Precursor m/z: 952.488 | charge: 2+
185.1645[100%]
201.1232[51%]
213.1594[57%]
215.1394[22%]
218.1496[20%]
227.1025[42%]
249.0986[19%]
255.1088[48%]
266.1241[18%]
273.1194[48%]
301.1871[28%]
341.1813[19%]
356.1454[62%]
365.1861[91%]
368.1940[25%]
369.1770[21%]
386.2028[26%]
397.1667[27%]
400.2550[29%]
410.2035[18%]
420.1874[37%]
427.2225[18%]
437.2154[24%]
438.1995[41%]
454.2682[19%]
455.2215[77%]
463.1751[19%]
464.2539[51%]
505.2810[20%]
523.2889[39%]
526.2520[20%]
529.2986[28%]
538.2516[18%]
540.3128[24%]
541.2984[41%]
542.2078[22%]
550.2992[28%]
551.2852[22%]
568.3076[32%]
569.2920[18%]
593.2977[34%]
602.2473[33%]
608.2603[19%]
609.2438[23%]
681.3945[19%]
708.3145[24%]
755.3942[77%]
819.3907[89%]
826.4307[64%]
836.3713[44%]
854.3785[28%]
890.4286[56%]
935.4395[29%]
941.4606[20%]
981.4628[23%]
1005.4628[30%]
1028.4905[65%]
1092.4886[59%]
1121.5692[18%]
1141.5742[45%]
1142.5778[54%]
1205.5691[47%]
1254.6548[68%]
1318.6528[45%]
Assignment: SLGNTILLSDAPEEVM[+15.9949]AK (98%)
PTMs: oxidation on M16 | Molecular formula: C81H138N20O30S | Theoretical neutral mass: 1902.9608 Da | Matched intensity: 59% | Bonds covered: 11 of 17 | Organism: Chlorobaculum tepidum | Residues whose order the peaks leave open: S1-L2, G3-I6, P12-E13, A17-K18
Annotated peaks: 201.1232 b2, 218.1496 y2, 255.1088 internal-GNT-H2O, 273.1194 internal-GNT, 301.1871 y3-CH4SO, 356.1454 internal-PEE, 365.1861 y3, 386.2028 internal-LGNT, 400.2550 y4-CH4SO, 455.2215 b5-H2O, 464.2539 y4, 529.2986 y5-CH4SO, 568.3076 b6-H2O, 569.2920 b6-NH3, 593.2977 y5, 602.2473 internal-PEEVM[+15.9949], 681.3945 b7-H2O, 755.3942 y7-CH4SO, 819.3907 y7, 826.4307 y8-CH4SO, 890.4286 y8, 941.4606 y9-CH4SO, 1005.4628 y9, 1028.4905 y10-CH4SO, 1092.4886 y10, 1141.5742 y11-CH4SO, 1142.5778 y11-CH4SO 13C, 1205.5691 y11, 1254.6548 y12-CH4SO, 1318.6528 y12

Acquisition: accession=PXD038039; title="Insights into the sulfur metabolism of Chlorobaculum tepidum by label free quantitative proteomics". Source organism: Chlorobaculum tepidum TLS. Sample conditions: material: whole cell lysate; time: 20 hours post incubation. Protein digestion was performed with trypsin. The peptide ions were fragmented by HCD.